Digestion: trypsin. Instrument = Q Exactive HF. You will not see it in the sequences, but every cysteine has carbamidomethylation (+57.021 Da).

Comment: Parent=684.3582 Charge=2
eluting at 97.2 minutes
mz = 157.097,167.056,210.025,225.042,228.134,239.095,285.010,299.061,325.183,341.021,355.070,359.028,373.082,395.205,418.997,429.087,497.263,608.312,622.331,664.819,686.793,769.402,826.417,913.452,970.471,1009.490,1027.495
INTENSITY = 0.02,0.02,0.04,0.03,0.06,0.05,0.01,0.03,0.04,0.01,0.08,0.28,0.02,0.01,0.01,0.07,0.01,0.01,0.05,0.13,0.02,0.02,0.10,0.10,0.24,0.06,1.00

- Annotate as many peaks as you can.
  y6 = 622.331, y7 +F = 769.402, y8 +G = 826.417, y9 +S = 913.452, y10 +G = 970.471, y11 +G = 1027.495, b2 +VG = 157.097, b3 +A = 228.134, y11-H2O = 1009.490

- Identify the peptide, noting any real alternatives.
  VGALGGSGFGSGVFR, almost certain, 99%

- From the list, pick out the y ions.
  y6, y7, y8, y9, y10 and y11.

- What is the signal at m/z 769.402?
  That peak, m/z 769.402, is y7: the last 7 residues (FGSGVFR), charge 1+.

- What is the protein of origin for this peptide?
  DUF676 domain-containing protein (CHLRE_05g233850v5, A0A2K3DRS6), residues 757 to 771.

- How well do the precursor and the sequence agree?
  Calculation gives m/z 684.3570, hence an error of +1.8 ppm.